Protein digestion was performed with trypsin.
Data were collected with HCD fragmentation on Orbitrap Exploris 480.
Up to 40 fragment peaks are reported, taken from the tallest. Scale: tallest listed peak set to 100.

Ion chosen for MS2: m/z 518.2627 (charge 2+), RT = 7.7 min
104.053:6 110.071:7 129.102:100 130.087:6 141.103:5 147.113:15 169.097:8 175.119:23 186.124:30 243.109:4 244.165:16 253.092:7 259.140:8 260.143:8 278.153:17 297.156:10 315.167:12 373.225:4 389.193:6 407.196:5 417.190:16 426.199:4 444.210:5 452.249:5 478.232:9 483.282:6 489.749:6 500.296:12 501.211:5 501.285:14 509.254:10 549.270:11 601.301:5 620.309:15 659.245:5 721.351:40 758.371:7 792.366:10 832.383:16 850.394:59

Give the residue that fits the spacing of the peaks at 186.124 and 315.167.
Here the gap is 129.043, a match for glutamate (E) with its residue mass of 129.043.

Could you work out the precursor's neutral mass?
Taking the proton mass 1.00728 off the m/z and then multiplying by 2 gives 1034.511 Da.

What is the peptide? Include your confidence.
GKETAAAEMK
ID confidence: firm, 99%

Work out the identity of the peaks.
129.102	y1-H2O
850.394	y8
721.351	y7
186.124	b2
278.153	y2
417.190	y8-NH3 2+
832.383	y8-H2O
620.309	y6
147.113	y1
315.167	b3
549.270	y5
509.254	precursor-H2O 2+
297.156	b3-H2O
478.232	y4
260.143	y2-H2O
169.097	b2-NH3
758.371	b8
489.749	y9 2+
130.087	y1-NH3
104.053	M immonium
407.196	y3

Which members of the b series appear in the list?
b2, b3 and b8.